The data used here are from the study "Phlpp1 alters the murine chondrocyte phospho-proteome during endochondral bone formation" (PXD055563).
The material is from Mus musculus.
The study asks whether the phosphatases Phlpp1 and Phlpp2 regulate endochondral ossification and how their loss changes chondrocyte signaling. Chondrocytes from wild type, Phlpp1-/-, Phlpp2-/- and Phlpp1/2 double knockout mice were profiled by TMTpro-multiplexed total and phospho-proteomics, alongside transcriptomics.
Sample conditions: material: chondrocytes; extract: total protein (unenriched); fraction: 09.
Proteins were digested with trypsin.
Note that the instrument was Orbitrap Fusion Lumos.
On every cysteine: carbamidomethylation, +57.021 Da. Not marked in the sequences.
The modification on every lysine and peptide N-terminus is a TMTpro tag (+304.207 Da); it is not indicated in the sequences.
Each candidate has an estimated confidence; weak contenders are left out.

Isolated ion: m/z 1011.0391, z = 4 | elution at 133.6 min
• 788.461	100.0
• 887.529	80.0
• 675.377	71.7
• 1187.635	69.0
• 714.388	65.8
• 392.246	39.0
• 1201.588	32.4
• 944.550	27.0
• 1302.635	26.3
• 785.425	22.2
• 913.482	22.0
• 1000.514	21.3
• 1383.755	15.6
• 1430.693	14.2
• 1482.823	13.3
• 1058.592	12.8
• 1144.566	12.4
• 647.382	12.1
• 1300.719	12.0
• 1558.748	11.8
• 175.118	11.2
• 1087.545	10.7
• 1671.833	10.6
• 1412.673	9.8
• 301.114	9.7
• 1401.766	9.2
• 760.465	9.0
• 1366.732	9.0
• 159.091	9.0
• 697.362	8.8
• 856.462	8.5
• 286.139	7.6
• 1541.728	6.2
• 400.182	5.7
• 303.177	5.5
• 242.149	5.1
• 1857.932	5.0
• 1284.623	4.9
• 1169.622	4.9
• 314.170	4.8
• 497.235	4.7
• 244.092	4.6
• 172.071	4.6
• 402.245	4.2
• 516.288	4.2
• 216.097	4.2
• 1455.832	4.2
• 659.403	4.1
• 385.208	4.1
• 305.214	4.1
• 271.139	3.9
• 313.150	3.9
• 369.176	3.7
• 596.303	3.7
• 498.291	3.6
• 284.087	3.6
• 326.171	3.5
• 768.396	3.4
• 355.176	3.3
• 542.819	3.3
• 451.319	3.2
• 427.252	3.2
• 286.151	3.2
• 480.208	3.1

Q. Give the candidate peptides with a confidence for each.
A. SPWLVGNELTVADVVLWSVLQQTGGSSGAAPTNVQR (very high, 99%)

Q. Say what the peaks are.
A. y1 = 175.12 | y2 = 303.18 | y3 = 402.25 | y4 = 516.29 | y6 = 714.39 | y7 = 785.43 | y8 = 856.46 | y9 = 913.48 | y10 = 1000.51 | y11 = 1087.55 | y12 = 1144.57 | y13 = 1201.59 | y14 = 1302.64 | y15 = 1430.69 | y16 = 1558.75 | y17 = 1671.83 | y19 = 1857.93 | b1 = 392.25 | b3 = 675.38 | b4 = 788.46 | b5 = 887.53 | b6 = 944.55 | b7 = 1058.59 | b8 = 1187.64 | b9 = 1300.72 | b10 = 1401.77 | y2-NH3 = 286.15 | y6-NH3 = 697.36 | y7-NH3 = 768.40 | y14-H2O = 1284.62 | y15-H2O = 1412.67 | y16-NH3 = 1541.73 | b8-H2O = 1169.62 | b10-H2O = 1383.76 | b11-H2O = 1482.82 | a3 = 647.38 | a4 = 760.47 | internal-GN = 172.07 | internal-TN = 216.10 | internal-LQ = 242.15 | internal-NE = 244.09 | internal-VGN = 271.14 | internal-VAD = 286.14 | internal-GNE = 301.11 | internal-PTN = 313.15 | internal-DVV = 314.17 | internal-VADV = 385.21 | internal-VGNE = 400.18 | internal-DVVL = 427.25 | imm. W = 159.09 | intact tag = 305.21

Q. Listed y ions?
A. y1, y2, y3, y4, y6, y7, y8, y9, y10, y11, y12, y13, y14, y15, y16, y17 and y19.